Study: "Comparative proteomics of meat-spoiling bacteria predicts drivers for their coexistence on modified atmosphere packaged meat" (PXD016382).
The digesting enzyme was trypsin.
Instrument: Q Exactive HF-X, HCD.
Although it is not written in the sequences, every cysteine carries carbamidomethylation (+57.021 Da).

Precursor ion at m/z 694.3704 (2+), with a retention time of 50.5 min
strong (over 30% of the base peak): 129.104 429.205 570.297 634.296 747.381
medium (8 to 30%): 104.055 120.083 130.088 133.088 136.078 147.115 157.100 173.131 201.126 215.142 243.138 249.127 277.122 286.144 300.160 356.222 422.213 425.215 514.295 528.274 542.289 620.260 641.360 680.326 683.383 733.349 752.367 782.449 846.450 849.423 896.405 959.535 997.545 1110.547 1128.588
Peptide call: ADIELVIPDM(ox)QK
Confidence: firm
Close rivals: none found
Molecular formula: C60H102N14O21S | Theoretical neutral mass: 1386.7065 Da | Cleavages seen: 7 of 11 | Source protein: UvrABC system protein A (uvrA, A0A2X0SCH9) | Position in protein: 289-300 | Organism: Brochothrix thermosphacta | Measured neutral mass: 1386.726 Da
Ion assignments: 104.055 imm(M) | 129.104 y1-H2O | 130.088 y1-NH3 | 147.115 y1 | 215.142 IE-CO internal | 243.138 IE internal | 300.160 b3 | 356.222 IEL internal | 422.213 y3 | 429.205 b4 | 514.295 a5 | 542.289 b5 | 570.297 y5-CH4SO | 634.296 y5 | 641.360 b6 | 683.383 y6-CH4SO | 747.381 y6 | 782.449 y7-CH4SO | 846.450 y7 | 959.535 y8
Probably mixed in: GVEIEAVHFYSPPYTSER, charge 3, m/z 694.35; its peaks: 157.100 b2 | 286.144 b3 | 528.274 b5 | 752.367 y6 | 849.423 y7